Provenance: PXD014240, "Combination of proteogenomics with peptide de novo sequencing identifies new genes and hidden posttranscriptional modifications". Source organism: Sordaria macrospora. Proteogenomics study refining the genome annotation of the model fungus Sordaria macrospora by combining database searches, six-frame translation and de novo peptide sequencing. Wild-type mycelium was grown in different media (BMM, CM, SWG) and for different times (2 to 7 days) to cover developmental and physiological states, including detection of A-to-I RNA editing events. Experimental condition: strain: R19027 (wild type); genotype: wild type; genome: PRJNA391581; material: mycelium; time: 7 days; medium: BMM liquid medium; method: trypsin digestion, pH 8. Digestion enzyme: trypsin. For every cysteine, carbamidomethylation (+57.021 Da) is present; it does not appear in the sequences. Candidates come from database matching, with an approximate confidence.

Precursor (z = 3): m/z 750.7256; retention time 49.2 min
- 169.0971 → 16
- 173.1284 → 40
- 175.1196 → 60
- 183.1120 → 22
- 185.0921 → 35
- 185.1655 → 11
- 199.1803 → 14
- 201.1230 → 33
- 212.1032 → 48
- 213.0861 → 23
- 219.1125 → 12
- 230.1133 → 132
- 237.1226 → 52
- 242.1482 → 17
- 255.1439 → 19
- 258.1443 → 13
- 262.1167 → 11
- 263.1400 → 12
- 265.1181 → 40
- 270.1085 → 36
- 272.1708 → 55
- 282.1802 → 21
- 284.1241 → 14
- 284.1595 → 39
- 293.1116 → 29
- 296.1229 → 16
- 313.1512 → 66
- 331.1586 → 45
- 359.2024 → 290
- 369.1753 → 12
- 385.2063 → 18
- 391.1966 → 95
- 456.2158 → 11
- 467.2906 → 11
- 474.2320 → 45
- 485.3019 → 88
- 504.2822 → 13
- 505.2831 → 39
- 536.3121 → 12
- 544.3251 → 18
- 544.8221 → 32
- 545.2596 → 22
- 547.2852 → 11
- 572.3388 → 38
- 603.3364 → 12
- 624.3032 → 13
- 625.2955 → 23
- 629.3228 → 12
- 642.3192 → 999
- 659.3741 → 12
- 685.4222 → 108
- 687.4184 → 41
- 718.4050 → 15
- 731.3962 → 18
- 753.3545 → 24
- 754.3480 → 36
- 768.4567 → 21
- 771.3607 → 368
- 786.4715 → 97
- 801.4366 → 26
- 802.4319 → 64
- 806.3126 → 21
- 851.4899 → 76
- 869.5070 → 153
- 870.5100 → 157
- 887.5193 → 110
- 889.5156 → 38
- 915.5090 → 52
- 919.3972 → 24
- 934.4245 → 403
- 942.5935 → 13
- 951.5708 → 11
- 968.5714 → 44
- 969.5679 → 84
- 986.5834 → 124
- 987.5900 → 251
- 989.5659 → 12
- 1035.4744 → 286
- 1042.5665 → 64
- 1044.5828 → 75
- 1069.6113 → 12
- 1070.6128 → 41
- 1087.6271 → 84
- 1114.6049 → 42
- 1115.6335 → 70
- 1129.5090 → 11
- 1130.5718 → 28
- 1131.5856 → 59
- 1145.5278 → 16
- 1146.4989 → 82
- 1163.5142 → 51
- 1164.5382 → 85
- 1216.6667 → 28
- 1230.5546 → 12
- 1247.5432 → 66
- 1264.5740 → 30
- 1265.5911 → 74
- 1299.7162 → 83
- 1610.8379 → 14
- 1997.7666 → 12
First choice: KGSIVSITTVTQTYEPADSPR (secure)
Modified residues: none
Elemental formula: C97H160N26O35
Theoretical neutral mass: 2249.1539 Da
Error: +0.5 ppm
Share of listed intensity explained: 73%
Backbone bonds with an ion: 16 of 20
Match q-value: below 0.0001
Protein match: Orotidine 5'-phosphate decarboxylase (SMACR_07225, A0A8S8ZL45)
Position in protein: 206-226
Stretches of unproven order: K1-V5
Identified fragments: b2-17 at 169.0971 | int SI-28 at 173.1284 | y1 at 175.1196 | int SI-18 at 183.1120 | int SP at 185.0921 | int SI at 201.1230 | int TQ-18 at 212.1032 | int TQ at 230.1133 | int TY-28 at 237.1226 | b3-18 at 255.1439 | int GSI at 258.1443 | int TY at 265.1181 | y2 at 272.1708 | int PAD at 284.1241 | int YE at 293.1116 | y6-17^2 at 313.1512 | int TQT at 331.1586 | y3 at 359.2024 | y4-18 at 456.2158 | b5-18 at 467.2906 | y4 at 474.2320 | b5 at 485.3019 | b11^2 at 544.3251 | y5 at 545.2596 | b6 at 572.3388 | y6-18 at 624.3032 | y6-17 at 625.2955 | y6 at 642.3192 | b7 at 685.4222 | b14-18^2 at 731.3962 | y7-18 at 753.3545 | b8-18 at 768.4567 | y7 at 771.3607 | b8 at 786.4715 | b9-18 at 869.5070 | b9-18 13C at 870.5100 | b9 at 887.5193 | y8 at 934.4245 | b10-18 at 968.5714 | b10-17 at 969.5679 | b10 at 986.5834 | y9 at 1035.4744 | b11-18 at 1069.6113 | b11-17 at 1070.6128 | b11 at 1087.6271 | y10-18 at 1145.5278 | y10-17 at 1146.4989 | y10 at 1163.5142 | y11-17 at 1247.5432 | y11 at 1264.5740 | b13-17 at 1299.7162